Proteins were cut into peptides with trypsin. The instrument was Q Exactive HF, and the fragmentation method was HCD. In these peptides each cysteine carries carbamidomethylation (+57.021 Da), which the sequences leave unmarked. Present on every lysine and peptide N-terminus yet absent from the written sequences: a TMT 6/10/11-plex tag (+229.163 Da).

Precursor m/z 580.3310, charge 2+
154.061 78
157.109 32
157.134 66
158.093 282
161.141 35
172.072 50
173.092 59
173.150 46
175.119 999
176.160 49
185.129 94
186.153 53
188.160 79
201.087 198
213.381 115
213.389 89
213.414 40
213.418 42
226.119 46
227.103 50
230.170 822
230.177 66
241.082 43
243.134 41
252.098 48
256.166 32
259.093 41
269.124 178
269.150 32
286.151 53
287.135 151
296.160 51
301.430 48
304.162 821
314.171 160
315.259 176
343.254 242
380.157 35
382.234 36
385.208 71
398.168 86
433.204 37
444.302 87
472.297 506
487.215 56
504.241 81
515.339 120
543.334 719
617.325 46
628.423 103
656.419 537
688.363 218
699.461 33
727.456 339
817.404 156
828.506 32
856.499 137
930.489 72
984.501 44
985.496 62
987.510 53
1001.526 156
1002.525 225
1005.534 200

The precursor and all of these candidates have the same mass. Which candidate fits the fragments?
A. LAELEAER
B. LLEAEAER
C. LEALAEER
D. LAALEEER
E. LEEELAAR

Choice C, LEALAEER.

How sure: near certain, 99%
Annotated peaks: y(1) = 175.119, y(2) = 304.162, y(3) = 433.204, y(4) = 504.241, y(5) = 617.325, y(6) = 688.363, y(7) = 817.404, b(1) = 343.254, b(2) = 472.297, b(3) = 543.334, b(4) = 656.419, b(5) = 727.456, b(6) = 856.499, y(1)-18 = 157.109, y(1)-17 = 158.093, y(2)-18 = 286.151, y(2)-17 = 287.135, y(4)-17 = 487.215, a(1) = 315.259, a(2) = 444.302, a(3) = 515.339, a(4) = 628.423, a(5) = 699.461, a(6) = 828.506, int. AL-28 = 157.134, int. EA-28 = 173.092, int. AL = 185.129, int. EA = 201.087, int. EE-18 = 241.082, int. ALA = 256.166, int. EE = 259.093, int. EAL-18 = 296.160, int. EAL = 314.171, int. EALA = 385.208, whole tag = 230.170